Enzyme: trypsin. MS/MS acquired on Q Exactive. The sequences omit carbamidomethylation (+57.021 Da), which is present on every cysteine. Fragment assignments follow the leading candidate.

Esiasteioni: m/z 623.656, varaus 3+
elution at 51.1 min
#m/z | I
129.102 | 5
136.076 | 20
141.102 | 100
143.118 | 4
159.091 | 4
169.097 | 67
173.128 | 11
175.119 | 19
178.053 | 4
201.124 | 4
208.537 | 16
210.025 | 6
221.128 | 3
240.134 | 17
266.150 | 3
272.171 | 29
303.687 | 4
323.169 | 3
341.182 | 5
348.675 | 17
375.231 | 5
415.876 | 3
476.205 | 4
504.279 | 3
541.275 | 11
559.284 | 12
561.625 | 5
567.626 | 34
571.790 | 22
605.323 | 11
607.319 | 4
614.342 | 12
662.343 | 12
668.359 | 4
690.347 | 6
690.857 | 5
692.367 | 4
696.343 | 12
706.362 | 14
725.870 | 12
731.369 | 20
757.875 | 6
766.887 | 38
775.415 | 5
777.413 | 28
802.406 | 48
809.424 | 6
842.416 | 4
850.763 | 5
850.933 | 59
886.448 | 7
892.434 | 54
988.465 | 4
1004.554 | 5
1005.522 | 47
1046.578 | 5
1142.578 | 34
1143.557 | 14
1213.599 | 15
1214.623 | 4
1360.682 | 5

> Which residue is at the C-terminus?
Arginine, written R.

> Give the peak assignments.
141.102  a2
169.097  b2
173.128  int(LS-CO)
175.119  y1
201.124  int(LS)
240.134  int(APA)
266.150  b3
341.182  int(PAAT)
375.231  y3
504.279  y4
559.284  int(PAATFA)
567.626  y16 3+
571.790  y10 2+
605.323  y5
607.319  y11 2+
706.362  y6
731.369  y13 2+
757.875  y14-H2O 2+
766.887  y14 2+
777.413  y7
802.406  y15 2+
842.416  y16-NH3 2+
850.933  y16 2+
886.448  y17 2+
892.434  y8
1005.522  y9
1142.578  y10
1213.599  y11
1360.682  y12

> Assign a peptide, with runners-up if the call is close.
* PAPAATFAHLDATTELSR, probability 99%